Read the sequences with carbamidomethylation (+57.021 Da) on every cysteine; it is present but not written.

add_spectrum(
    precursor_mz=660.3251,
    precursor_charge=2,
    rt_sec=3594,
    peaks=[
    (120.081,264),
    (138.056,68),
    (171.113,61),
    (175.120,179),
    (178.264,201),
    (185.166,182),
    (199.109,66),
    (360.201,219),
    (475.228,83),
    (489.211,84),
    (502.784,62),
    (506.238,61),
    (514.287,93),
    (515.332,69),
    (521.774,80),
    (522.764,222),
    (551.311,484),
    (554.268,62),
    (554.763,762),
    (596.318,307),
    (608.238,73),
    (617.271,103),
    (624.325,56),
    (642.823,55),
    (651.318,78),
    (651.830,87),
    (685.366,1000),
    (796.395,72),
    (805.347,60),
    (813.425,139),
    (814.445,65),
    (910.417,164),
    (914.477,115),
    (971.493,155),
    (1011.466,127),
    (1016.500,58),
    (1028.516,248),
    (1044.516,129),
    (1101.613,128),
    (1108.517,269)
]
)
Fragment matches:
  175.120 y1 +R
  360.201 y3 +GQ
  475.228 y4 +D
  685.366 y6 +PI
  813.425 y7 +Q
  914.477 y8 +T
  971.493 y9 +G
  1028.516 y10 +G
  796.395 y7-NH3
  489.211 b6-H2O
  617.271 b7-H2O
  651.318 p-H2O++
  120.081 imm F
Candidate: SGFGGTQPIDGQR
Est. probability: 99%
Modified residues: none; Chemical formula: C55H86N18O20; Theoretical neutral mass: 1318.6266 Da; Intensity explained: 40%; Bonds covered: 8 of 12; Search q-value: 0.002; Protein match: Probable cytosine deaminase protein (RHE_PE00074, Q2K069); Cleavage: one end was not made by the enzyme

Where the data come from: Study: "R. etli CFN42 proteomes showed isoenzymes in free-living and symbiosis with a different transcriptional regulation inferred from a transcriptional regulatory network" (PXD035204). The specimen is from Rhizobium etli CFN 42. Experimental condition: strain: CFN42; material: bacteroids from root nodules; setting: symbiosis with Phaseolus vulgaris; time: 18 days post-inoculation. Enzyme: trypsin. Fragmentation: HCD; instrument: LTQ.